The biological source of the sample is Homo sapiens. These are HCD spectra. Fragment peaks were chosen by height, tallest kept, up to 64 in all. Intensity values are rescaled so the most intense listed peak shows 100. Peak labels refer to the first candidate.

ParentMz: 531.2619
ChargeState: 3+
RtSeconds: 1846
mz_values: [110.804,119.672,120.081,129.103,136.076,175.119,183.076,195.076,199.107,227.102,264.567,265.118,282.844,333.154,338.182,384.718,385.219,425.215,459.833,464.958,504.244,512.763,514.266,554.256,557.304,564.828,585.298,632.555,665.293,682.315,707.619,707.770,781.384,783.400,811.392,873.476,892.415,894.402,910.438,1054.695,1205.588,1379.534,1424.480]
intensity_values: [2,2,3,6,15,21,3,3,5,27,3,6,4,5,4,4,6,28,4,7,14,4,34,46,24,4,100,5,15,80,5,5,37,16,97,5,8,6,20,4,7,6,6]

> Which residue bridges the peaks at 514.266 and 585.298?
A gap of 71.032 fits alanine (A), residue mass 71.037.

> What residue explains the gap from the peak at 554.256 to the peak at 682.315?
Gap: 128.059 | Match: glutamine (Q) | Residue mass: 128.059

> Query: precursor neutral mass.
Result 1590.764 Da; calc: (m/z − 1.00728) × 3.

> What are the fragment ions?
y1 +R at 175.119, y2 +Y at 338.182, y3 +S at 425.215, y4 +E at 554.256, y5 +Q at 682.315, y6 +V at 781.384, y7 +E at 910.438, y8²⁺ +P at 504.244, b3 +RDL at 385.219, b4 +E at 514.266, b5 +A at 585.298, b7 +PE at 811.392, y5-NH3 at 665.293, y7-H2O at 892.415, a5 at 557.304, a7 at 783.400, internal PE-CO at 199.107, internal PE at 227.102, imm. Y at 136.076

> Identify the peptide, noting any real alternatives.
RDLEAPEVQESYR (prob. 99%)

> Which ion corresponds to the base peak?
The ion b5 accounts for m/z 585.298: the first 5 residues (RDLEA), charge 1+.

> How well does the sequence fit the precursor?
Error in ppm: 0.0 (calculated m/z 531.2619).

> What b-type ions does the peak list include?
b3, b4, b5 and b7.